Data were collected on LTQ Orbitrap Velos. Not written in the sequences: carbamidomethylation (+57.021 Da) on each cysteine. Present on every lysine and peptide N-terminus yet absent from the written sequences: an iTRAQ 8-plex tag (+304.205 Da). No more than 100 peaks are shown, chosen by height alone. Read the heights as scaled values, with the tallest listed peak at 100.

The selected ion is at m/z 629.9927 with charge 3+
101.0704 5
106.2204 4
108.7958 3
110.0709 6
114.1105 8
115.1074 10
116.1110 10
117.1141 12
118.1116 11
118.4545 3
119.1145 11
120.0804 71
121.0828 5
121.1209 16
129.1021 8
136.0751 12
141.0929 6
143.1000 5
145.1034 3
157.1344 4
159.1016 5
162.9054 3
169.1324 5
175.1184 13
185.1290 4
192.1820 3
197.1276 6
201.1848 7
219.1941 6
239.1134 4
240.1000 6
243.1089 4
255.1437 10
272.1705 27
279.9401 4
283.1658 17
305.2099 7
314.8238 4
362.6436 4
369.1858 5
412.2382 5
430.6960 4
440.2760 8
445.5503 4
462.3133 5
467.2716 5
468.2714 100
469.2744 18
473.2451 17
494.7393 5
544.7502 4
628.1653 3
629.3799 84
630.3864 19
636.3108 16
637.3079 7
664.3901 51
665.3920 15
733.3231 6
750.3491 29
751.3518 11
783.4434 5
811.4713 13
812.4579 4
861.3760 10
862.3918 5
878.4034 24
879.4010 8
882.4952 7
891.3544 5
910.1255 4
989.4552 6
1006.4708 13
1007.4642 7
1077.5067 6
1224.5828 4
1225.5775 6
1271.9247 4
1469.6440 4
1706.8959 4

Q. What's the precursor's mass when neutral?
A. From (m/z − 1.00728) × 3 we get 1886.956 Da.

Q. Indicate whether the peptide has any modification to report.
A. No reportable modification.

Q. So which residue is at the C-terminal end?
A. Arginine (R)

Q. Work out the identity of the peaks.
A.
- 101.0704: imm. Q
- 114.1105: tag reporter
- 115.1074: tag reporter
- 116.1110: tag reporter
- 117.1141: tag reporter
- 118.1116: tag reporter
- 119.1145: tag reporter
- 121.1209: tag reporter
- 136.0751: imm. Y
- 169.1324: PV-CO internal
- 175.1184: y1
- 197.1276: PV internal
- 243.1089: QN internal
- 255.1437: y2-NH3
- 272.1705: y2
- 305.2099: cleaved tag
- 369.1858: y3-NH3
- 430.6960: y7-H2O(2+)
- 440.2760: a1
- 468.2714: b1
- 469.2744: b1 iso1
- 473.2451: y4
- 494.7393: y8-H2O(2+)
- 636.3108: y5
- 637.3079: y5 iso1
- 664.3901: b3
- 665.3920: b3 iso1
- 733.3231: y6-NH3
- 750.3491: y6
- 751.3518: y6 iso1
- 811.4713: b4
- 861.3760: y7-NH3
- 862.3918: y7-NH3 iso1
- 878.4034: y7
- 879.4010: y7 iso1
- 882.4952: b5
- 989.4552: y8-NH3
- 1006.4708: y8
- 1007.4642: y8 iso1
- 1077.5067: y9
- 1224.5828: y10
- 1225.5775: y10 iso1

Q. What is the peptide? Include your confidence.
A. {"YPVFAQQNYSNPR": "firm"}

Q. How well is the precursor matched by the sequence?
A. m/z (calc) = 629.9933; error = -1.0 ppm.